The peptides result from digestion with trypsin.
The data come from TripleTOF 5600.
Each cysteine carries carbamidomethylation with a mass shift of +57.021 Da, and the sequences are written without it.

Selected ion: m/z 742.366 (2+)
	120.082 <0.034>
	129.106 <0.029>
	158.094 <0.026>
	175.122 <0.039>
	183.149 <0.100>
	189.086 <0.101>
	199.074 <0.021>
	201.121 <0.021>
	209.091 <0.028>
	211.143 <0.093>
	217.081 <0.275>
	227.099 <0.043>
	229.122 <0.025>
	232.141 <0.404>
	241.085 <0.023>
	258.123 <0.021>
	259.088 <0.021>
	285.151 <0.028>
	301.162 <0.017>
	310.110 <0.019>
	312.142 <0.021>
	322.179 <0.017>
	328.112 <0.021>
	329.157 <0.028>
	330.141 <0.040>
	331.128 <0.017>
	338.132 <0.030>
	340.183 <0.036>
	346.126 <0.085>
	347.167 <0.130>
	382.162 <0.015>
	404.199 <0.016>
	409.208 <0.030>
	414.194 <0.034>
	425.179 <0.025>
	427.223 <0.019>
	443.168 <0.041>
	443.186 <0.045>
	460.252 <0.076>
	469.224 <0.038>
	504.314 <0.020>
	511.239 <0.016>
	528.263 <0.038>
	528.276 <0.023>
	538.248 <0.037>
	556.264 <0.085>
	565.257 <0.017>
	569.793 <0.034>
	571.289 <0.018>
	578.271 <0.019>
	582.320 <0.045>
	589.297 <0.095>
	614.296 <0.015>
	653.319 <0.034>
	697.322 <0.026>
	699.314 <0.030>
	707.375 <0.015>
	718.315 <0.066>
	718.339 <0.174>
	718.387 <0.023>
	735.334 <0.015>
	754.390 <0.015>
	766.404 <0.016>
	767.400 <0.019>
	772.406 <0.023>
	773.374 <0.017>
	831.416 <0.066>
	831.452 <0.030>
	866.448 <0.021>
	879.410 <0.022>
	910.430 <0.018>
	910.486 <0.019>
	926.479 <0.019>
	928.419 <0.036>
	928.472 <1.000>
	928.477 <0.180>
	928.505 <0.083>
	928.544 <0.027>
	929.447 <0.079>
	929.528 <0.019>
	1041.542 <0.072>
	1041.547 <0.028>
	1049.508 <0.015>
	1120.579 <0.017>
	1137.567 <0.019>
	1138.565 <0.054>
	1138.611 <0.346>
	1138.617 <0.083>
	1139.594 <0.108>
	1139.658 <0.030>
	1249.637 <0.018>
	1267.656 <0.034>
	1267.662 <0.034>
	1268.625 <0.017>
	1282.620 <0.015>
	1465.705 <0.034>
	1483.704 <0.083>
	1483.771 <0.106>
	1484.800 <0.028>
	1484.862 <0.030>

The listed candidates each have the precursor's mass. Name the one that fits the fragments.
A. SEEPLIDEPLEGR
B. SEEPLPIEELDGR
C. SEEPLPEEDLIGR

B

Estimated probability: 0.99
Labelled peaks: y8 at 928.472; y2 at 232.141; y10 at 1138.611; b2 at 217.081; y6 at 718.339; y3 at 347.167; a2 at 189.086; PL-CO internal at 183.149; y5 at 589.297; PL internal at 211.143; b5 at 556.264; b3 at 346.126; y4 at 460.252; y7 at 831.416; b4 at 443.186; y3-NH3 at 330.141; y1 at 175.122; b5-H2O at 538.248; y11 at 1267.656; b6 at 653.319; y9 at 1041.547; y3-H2O at 329.157; y1-NH3 at 158.094; b3-H2O at 328.112; b2-H2O at 199.074; b10 at 1137.567; y11-H2O at 1249.637; y5-H2O at 571.289; b7 at 766.404